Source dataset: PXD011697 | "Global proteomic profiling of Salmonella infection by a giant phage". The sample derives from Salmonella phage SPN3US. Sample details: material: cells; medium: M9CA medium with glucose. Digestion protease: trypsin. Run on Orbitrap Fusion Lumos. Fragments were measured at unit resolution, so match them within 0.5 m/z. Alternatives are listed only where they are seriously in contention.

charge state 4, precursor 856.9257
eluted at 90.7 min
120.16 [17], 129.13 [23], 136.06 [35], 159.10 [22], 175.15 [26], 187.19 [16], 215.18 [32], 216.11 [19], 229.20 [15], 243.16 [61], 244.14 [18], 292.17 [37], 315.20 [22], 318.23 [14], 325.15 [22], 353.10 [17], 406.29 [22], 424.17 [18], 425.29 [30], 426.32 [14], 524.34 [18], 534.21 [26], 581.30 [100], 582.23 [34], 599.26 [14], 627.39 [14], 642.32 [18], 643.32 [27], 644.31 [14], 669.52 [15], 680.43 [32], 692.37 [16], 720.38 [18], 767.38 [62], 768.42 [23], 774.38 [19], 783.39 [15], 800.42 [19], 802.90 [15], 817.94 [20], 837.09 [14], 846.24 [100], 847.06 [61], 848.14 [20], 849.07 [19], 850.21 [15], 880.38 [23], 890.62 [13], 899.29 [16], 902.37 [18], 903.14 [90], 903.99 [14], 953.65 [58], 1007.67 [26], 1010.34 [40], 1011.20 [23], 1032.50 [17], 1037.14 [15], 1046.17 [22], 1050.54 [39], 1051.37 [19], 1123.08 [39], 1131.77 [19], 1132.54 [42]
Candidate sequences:
#1 LEYQWTNNIGDANTIGTRPDN(deam)GLLSVGVSYR (0.90)
Elemental formula: C149H230N42O51; Intensity explained: 58%; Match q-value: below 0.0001
Interpreted peaks: y16²⁺ (846.24) | y5 (581.30) | y17²⁺ (903.14) | y7 (767.38) | b2 (243.16) | y18²⁺ (953.65) | y22²⁺ (1132.54) | y19²⁺ (1010.34) | y10 (1050.54) | imm. Y (136.06) | y5 M+1 (582.23) | a2 (215.18) | y6 (680.43) | y3 (425.29) | y1 (175.15) | b4 (534.21) | y8 (880.38) | y7 M+1 (768.42) | y20²⁺ (1046.17) | imm. W (159.10) | b3 (406.29) | y15²⁺ (817.94) | y10 M+1 (1051.37) | b5 (720.38) | y4 (524.34) | b8-NH3 or y10-H2O (1032.50) | y20-H2O²⁺ (1037.14)